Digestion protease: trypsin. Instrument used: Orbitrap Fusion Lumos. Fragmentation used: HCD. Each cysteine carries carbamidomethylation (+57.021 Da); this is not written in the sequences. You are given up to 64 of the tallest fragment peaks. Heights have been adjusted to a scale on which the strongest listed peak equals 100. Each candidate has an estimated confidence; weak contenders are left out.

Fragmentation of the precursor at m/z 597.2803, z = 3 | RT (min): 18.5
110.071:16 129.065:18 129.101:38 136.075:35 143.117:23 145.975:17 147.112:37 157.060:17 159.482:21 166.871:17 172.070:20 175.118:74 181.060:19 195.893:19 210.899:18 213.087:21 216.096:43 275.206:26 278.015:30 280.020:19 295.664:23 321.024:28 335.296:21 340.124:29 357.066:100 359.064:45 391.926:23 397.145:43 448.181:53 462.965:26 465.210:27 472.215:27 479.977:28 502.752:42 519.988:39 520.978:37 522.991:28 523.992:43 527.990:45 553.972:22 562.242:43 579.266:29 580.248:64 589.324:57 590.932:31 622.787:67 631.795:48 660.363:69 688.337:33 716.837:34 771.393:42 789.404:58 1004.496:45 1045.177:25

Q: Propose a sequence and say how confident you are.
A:
  ENNGLEESQEAGQEKK (0.99)

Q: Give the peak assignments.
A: 660.363 (y6); 622.787 (y11-H2O++); 789.404 (y7); 589.324 (y5); 631.795 (y11++); 1004.496 (y9); 216.096 (a2); 397.145 (b4-H2O); 771.393 (y7-H2O); 502.752 (y9++); 129.101 (y1-H2O); 147.112 (y1); 716.837 (y13++); 688.337 (y12++); 340.124 (b3-H2O); 275.206 (y2)

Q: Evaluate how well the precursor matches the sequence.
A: The mass error is +3.6 ppm, as the calculated m/z is 597.2781.

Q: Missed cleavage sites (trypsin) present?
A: Yes, 1; the enzyme did not cut after K15.

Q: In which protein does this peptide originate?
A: Expressed protein (At2g25670, Q9SL96), residues 184 to 199; number of other genes with the same peptide: 1.